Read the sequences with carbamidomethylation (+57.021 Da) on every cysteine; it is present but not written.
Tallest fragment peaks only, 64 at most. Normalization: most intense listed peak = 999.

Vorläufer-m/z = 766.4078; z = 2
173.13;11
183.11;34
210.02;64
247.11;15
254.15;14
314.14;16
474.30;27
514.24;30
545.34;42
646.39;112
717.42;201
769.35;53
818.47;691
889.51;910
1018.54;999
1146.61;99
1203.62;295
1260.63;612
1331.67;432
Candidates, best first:
1. VTAGGQEATATASVLR, 99%
Modified residues: none | Formula: C63H110N20O24 | Theoretical neutral mass: 1530.8002 Da | Mass error: +0.6 ppm | Share of listed intensity explained: 97% | Cleavages seen: 11 of 15 | Protein: Hypothetical membrane protein (CMN_02225, A0AAI8ZJI4) | Location: 131-146 | Precursor neutral mass: 1530.801 Da | Order not shown by the fragments: V1-T2, S13-R16
Fragment ions: 173.13 a2+; 183.11 b2-H2O+; 254.15 b3-H2O+; 314.14 int. AGGQ; 474.30 y4+; 545.34 y5+; 646.39 y6+; 717.42 y7+; 818.47 y8+; 889.51 y9+; 1018.54 y10+; 1146.61 y11+; 1203.62 y12+; 1260.63 y13+; 1331.67 y14+

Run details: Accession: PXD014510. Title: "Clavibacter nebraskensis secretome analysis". Sampled organism(s): Clavibacter nebraskensis NCPPB 2581. Conditions of this sample: material: bacterial secretome; strain: DOAB232 (weakly aggressive); medium: tomato xylem sap (non-host). The digesting enzyme was trypsin. Data were collected on Q Exactive.